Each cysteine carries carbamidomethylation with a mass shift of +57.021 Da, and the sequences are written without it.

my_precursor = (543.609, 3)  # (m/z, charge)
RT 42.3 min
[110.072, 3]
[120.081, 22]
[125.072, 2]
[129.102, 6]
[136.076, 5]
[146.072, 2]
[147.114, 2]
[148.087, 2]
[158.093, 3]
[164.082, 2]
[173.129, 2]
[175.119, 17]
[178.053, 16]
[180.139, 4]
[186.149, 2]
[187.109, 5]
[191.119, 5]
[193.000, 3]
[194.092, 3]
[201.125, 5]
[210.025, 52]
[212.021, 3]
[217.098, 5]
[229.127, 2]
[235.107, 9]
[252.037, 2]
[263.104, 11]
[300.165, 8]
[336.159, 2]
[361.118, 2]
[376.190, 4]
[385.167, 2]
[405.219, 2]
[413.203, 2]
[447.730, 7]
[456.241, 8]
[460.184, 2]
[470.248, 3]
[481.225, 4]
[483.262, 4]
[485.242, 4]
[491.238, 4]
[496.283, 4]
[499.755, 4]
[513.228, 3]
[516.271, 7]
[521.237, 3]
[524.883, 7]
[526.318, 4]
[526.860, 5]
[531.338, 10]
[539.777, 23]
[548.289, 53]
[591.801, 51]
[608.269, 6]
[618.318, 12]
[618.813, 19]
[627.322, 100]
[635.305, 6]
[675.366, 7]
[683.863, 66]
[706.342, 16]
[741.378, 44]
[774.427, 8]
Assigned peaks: imm. H = 110.072; imm. F = 120.081; y1-NH3 = 158.093; int SL-CO = 173.129; y1 = 175.119; int SL = 201.125; a2 = 235.107; b2 = 263.104; b3 = 376.190; y7-NH3^2 = 447.730; y7^2 = 456.241; y8^2 = 499.755; y4 = 531.338; y9-NH3^2 = 539.777; y9^2 = 548.289; y10^2 = 591.801; y11-H2O^2 = 618.318; y11-NH3^2 = 618.813; y11^2 = 627.322; y12^2 = 683.863; y13^2 = 741.378; y6 = 774.427
Possible identities:
  FDIASPSHQDSLRR: firm
Modifications: none
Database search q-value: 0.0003
Residues the ladder does not order: Q9-D10, S11-R13

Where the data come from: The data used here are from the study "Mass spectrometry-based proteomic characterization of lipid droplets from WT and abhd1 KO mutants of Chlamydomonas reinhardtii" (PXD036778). Material from Chlamydomonas reinhardtii was analysed. Lipid droplets were isolated from nitrogen-starved Chlamydomonas reinhardtii wild type and two abhd1 insertional knockout mutants. Label-free proteomics compares the LD protein composition between the mutants and wild type, with three replicates each. Experimental condition: material: isolated lipid droplets; treatment: nitrogen starvation; genotype: abhd1-1 knockout. Protease used: trypsin. Mass spectrometer used: Q Exactive HF.